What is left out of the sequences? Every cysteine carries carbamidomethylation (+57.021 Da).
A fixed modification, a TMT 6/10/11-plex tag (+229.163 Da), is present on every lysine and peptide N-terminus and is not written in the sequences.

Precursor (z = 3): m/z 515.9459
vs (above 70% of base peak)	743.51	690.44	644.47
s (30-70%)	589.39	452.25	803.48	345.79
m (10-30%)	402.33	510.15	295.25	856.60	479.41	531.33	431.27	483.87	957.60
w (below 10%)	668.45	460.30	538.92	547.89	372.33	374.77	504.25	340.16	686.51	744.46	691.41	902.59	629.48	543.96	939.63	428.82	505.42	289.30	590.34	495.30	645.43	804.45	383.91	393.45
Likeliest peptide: DDALVITHYNR (secure)
PTMs: only the fixed ones
Formula: C65[13C]4H109N18[15N]O21
Monoisotopic mass: 1544.8150 Da
Intensity explained: 91%
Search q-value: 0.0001
From protein: Zinc finger protein ZPR1 (ZPR1, O75312)
Location: 214-224
Taxon: Homo sapiens
Stretches of unproven order: D1-D2
Fragment matches: 289.30: y2; 295.25: y4^2; 345.79: y5^2; 372.33: b5^2; 393.45: y6-18^2; 402.33: y6^2; 428.82: b6^2; 452.25: y3; 460.30: b2; 479.41: b7^2; 510.15: prec-18^3; 531.33: b3; 538.92: b8-18^2; 543.96: y9^2; 547.89: b8^2; 589.39: y4; 590.34: y4 iso1; 629.48: b9^2; 644.47: b4; 645.43: b4 iso1; 686.51: b10^2; 690.44: y5; 691.41: y5 iso1; 743.51: b5; 744.46: b5 iso1; 803.48: y6; 804.45: y6 iso1; 856.60: b6; 902.59: y7; 939.63: b7-18; 957.60: b7

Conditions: organism=Homo sapiens. Conditions of this sample: run type: fraction series; strain: Jurkat; material: cells; health: T-cell acute lymphoblastic leukemia cell line; time: 4 hours; tmt channels: vehicle (DMSO) x3, ALV1 1 µM, ALV2 1 µM; fraction: 19. The peptides result from digestion with trypsin. Acquisition details: instrument Orbitrap Fusion Lumos, fragmentation CID. Fragment tolerance: 0.5 m/z.